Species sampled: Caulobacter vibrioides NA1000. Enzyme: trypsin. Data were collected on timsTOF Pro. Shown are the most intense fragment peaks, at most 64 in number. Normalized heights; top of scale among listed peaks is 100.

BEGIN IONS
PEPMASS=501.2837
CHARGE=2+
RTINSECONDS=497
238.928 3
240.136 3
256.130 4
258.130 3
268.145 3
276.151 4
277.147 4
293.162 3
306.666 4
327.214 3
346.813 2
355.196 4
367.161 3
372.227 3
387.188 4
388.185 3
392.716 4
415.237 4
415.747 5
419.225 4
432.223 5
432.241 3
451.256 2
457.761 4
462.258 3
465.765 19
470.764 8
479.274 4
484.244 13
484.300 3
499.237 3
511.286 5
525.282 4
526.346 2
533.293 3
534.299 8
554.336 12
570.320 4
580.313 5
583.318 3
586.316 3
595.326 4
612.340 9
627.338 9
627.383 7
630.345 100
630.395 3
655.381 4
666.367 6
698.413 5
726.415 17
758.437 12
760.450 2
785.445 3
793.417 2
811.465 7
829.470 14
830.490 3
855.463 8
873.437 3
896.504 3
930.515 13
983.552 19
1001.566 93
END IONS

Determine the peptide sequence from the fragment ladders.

A precursor at m/z 501.2837 with charge 2+ means a neutral mass of 1000.553 Da.

y-ion ladder, read starting at the C-terminus, from H2O plus a proton (19.018):
y2 276.151: +257.133 = a gap, perhaps A + W, or E + K, or R + T
y(n) 432.241: +156.090 = a gap, perhaps R, or G + V
y(n) 533.293: +101.052 = T
y(n) 630.345: +97.052 = P
y(n) 758.437: +128.092 = K
y(n) 829.470: +71.033 = A
y(n) 930.515: +101.045 = T
From the last y ion to the whole peptide (MH+): 71.05 = A

Here is the b series, read from the N-terminus and starting from a proton (1.007):
b(n) 372.227: +371.220 = unidentified residues
b(n) 570.320: +198.093 = a gap, perhaps P + T
b(n) 627.338: +57.018 = G
b(n) 726.415: +99.077 = V
b(n) 855.463: +129.048 = E
Last b ion to whole peptide (MH+, less water): 128.09 = K

The matched sequence, ATAKPTGVEK, has a theoretical mass of 1000.555 Da.

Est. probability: 0.99
Assignments:
256.13 → PTG internal
276.15 → y2
277.15 → b6-17^2+
306.67 → y6-18^2+
355.20 → b4-17
372.23 → b4
387.19 → TGVE internal
415.24 → y8^2+
419.23 → b9-18^2+
432.24 → y4
451.26 → b5-18
465.77 → y9^2+
533.29 → y5
570.32 → b6
612.34 → y6-18
627.34 → b7
630.35 → y6
698.41 → a8
726.42 → b8
758.44 → y7
811.47 → y8-18
829.47 → y8
855.46 → b9
930.52 → y9